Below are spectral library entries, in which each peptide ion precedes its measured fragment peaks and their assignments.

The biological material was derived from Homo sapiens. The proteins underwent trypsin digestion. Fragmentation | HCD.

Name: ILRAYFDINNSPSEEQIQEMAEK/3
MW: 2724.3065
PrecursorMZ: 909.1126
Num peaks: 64
276.155 6 y2
294.181 16
347.192 24 y3
443.179 6 internal PSEE
478.233 22 y4
553.809 6 b9++
587.356 38
607.279 23 y5
617.377 12 b5
645.826 13 b11-NH3++
647.388 6
647.885 15
654.341 18 b11++
700.374 11
701.324 10 y12-NH3++
709.829 40 y12++
718.305 9 y6-NH3
735.334 37 y6
761.445 16
761.946 24
764.454 19 b6
814.396 10
839.434 13
848.414 29 y7
879.473 100 b7
903.146 11
903.497 18
941.423 11
959.448 11 y8-NH3
961.531 12
962.047 18
976.150 9
976.491 22 y8
977.481 17
990.546 10
992.560 53 b8
1027.541 6
1029.505 10
1030.521 12
1056.082 9
1060.550 20
1061.072 6
1069.098 21
1069.591 51
1105.520 26 y9
1106.591 51 b9
1202.186 9
1202.641 13 b10-H2O
1203.634 17 b10-NH3
1216.171 14
1220.648 36 b10
1234.568 20 y10
1257.629 10
1258.631 15
1279.672 27 a11
1289.659 24 b11-H2O
1290.209 10
1291.663 15
1307.677 65 b11
1321.593 34 y11
1402.620 9
1418.647 100 y12
1505.661 12 y13
1626.788 13
Conf.: 99%

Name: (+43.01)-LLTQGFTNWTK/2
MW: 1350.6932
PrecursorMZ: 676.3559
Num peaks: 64
101.071 14 Imm-Q
102.056 8
104.053 5
110.072 19
120.081 41 Imm-F
129.102 92 a1
130.086 20 y1-NH3
133.043 18
133.086 6
136.076 74
147.113 31 y1
157.097 84 b1
159.092 12 Imm-W
173.129 6
187.145 5 internal LT-CO
197.128 8 internal LT-H2O
199.180 14
212.102 5 internal TQ-H2O
215.139 17 internal LT
226.120 5
227.175 18
230.114 14 internal TQ
242.187 6 a2
248.161 14 y2
270.182 44 b2
303.101 14
353.220 18 b3-H2O
371.230 17 b3
434.241 15 y3
462.245 21
539.370 5
548.284 17 y4
556.311 7 b5
589.306 7 y10-H2O++
649.329 26 y5
652.452 26
653.447 5
680.322 6
702.382 7
729.378 20
780.509 34
789.417 5
796.395 16 y6
826.432 48
849.527 23
853.421 100 y7
872.976 17
899.431 6
900.491 5
912.542 6
923.482 63
925.470 7
940.540 32
958.530 5
963.471 5 y8-H2O
964.456 27 y8-NH3
981.469 32
1065.511 5 y9-NH3
1075.610 26
1076.598 7
1077.620 5
1082.533 55 y9
1103.602 19
1195.611 11 y10
Conf.: 99%